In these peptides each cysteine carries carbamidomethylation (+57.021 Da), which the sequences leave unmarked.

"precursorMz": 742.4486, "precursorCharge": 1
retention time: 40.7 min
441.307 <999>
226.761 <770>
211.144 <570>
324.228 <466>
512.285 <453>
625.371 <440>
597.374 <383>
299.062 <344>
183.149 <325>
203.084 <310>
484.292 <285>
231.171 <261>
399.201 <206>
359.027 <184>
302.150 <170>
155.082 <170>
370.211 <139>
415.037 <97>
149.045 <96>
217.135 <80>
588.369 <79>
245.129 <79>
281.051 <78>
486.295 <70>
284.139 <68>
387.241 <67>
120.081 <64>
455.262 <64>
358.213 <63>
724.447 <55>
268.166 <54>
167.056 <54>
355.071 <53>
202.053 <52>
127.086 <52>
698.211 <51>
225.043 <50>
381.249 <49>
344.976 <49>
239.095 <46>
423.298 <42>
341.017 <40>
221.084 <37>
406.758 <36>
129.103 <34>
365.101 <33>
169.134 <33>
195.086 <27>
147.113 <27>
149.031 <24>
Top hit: GPFPIIV
Match probability: 0.98
Modifications: none
Elemental formula: C38H59N7O8
Theoretical neutral mass: 741.4425 Da
Precursor mass error: -1.6 ppm
Intensity explained: 51%
Bonds covered: 5 of 6
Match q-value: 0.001
From protein: Beta-casein (CSN2, P02666)
Position in protein: 218-224
Measured neutral mass: 741.441 Da
Fragment assignments: imm(F) (120.081), a2 (127.086), b2 (155.082), y2 (231.171), b3 (302.150), int(PII) (324.228), int(FPI) (358.213), b4 (399.201), y4-H2O (423.298), y4 (441.307), int(PFPI) (455.262), a5 (484.292), b5 (512.285), y5 (588.369), a6 (597.374), b6 (625.371), prec-H2O (724.447)

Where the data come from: Digested with trypsin. The measurements were made on Orbitrap Exploris 480.